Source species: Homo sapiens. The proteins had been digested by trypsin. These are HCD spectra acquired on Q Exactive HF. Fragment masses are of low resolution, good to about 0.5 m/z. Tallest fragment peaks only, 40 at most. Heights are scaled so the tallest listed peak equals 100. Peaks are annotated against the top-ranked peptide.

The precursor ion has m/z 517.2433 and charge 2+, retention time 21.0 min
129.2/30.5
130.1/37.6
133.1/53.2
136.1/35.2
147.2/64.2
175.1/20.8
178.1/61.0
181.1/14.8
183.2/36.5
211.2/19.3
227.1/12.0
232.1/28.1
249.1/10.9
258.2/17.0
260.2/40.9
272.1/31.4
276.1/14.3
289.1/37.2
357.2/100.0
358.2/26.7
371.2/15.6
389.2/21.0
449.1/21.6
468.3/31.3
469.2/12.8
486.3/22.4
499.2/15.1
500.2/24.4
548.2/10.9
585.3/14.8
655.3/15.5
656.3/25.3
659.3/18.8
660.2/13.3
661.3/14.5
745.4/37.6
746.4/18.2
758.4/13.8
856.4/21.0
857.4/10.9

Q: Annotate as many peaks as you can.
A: y1 +K at 147.2; y2 +I at 260.2; y3 +P at 357.2; y4 +E at 486.3; y5 +V at 585.3; y6 +C(cam) at 745.4; b2 +C(cam)Q at 289.1; b3 +C(cam) at 449.1; b4 +V at 548.2; y1-H2O at 129.2; y7-NH3 at 856.4; b2-NH3 at 272.1; b5-H2O at 659.3; a1 at 133.1; y3 M+1 at 358.2; y6 M+1 at 746.4; y7-NH3 M+1 at 857.4

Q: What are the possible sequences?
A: C(cam)QC(cam)VEPIK
P(correct): 99%

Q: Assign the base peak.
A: m/z 357.2 corresponds to y3, i.e. the last 3 residues (PIK), charge 1+.